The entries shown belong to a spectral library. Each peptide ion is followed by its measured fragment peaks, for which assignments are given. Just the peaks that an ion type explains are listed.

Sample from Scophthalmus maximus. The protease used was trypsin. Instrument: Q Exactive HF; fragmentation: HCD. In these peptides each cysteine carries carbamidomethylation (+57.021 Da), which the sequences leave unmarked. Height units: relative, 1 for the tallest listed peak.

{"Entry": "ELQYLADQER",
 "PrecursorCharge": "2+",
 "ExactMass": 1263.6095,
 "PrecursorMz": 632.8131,
 "masses": [136.0757,175.1191,215.1386,225.1235,301.1292,353.1818,371.1928,432.2195,502.7442,547.2452,618.2850,731.3687,894.4323,1004.4865,1022.4904],
 "heights": [0.213,0.466,0.362,0.193,0.430,0.601,0.173,0.208,0.266,0.378,0.942,0.767,1.000,0.289,0.374],
 "annotation": ["imm(Y)","y1","a2","b2-H2O","y5-NH3 2+","b3-H2O","b3","y3","y8-H2O 2+","y4","y5","y6","y7","y8-H2O","y8"]}
Conf.: secure, 99%

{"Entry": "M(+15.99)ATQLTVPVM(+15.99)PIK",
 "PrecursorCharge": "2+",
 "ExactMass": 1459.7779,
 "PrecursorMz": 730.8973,
 "masses": [191.0848,219.0798,302.1167,320.1272,344.1633,357.2497,448.1862,561.2706,636.4077,700.4062,799.4753,900.5231,1013.6068,1141.6644,1242.7141],
 "heights": [0.296,0.587,0.120,0.172,0.138,0.262,0.153,0.132,0.316,1.000,0.286,0.630,0.369,0.190,0.136],
 "annotation": ["a2","b2","b3-H2O","b3","PVM(+15.99) internal","y3","b4","b5","y6-CH4SO","y6","y7","y8","y9","y10","y11"]}
Conf.: secure, 99%

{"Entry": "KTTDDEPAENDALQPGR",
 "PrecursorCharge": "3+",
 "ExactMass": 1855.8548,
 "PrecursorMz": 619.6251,
 "masses": [175.1190,230.0780,232.1408,242.1497,298.1399,312.1665,329.1936,394.1780,439.2424,440.2278,457.2498,527.2112,570.3369,608.7517,613.6178,641.3721,644.2776,672.2838,690.2941,756.4039,840.3812,858.3824,870.4462,987.4181,999.4851,1216.4908,1270.5054,1287.5465],
 "heights": [0.204,0.108,0.108,0.087,0.094,0.078,1.000,0.138,0.092,0.121,0.458,0.152,0.622,0.141,0.083,0.381,0.084,0.105,0.653,0.179,0.064,0.396,0.229,0.215,0.075,0.082,0.107,0.083],
 "annotation": ["y1","ND internal","y2","LQ internal","EPA internal","y3-NH3","y3","b7 2+","y4-H2O","y4-NH3","y4","PAEND internal","y5","b11 2+","precursor-H2O 3+","y6","b12 2+","b6-H2O","b6","y7","b8-H2O","b8","y8","b9","y9","b11","b12-NH3","b12"]}
Conf.: secure, 99%

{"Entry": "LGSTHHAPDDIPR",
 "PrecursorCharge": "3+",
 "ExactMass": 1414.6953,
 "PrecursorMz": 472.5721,
 "masses": [110.0712,143.1180,171.1131,175.1191,255.1451,272.1722,317.1583,352.6781,356.6848,383.1667,385.2566,415.8699,434.8789,460.7328,466.5713,500.2826,516.2314,529.2629,579.7869,615.3093,623.3019,633.3079,642.8055,651.8126,704.3514,712.3625,783.4001,920.4589],
 "heights": [0.207,0.092,0.154,0.082,0.064,0.160,0.062,0.082,0.316,0.104,0.264,0.063,0.154,0.093,0.052,0.222,0.079,0.181,0.067,0.200,0.220,0.086,0.154,1.000,0.073,0.657,0.406,0.289],
 "annotation": ["imm(H)","a2","b2","y1","y2-NH3","y2","b6 2+","b7 2+","y6 2+","GSTH internal","y3","y11 3+","y12 3+","y8 2+","precursor-H2O 3+","y4","b10 2+","y9 2+","y10 2+","y5","y11 2+","b6","y12-H2O 2+","y12 2+","b7","y6","y7","y8"]}
Conf.: secure, 99%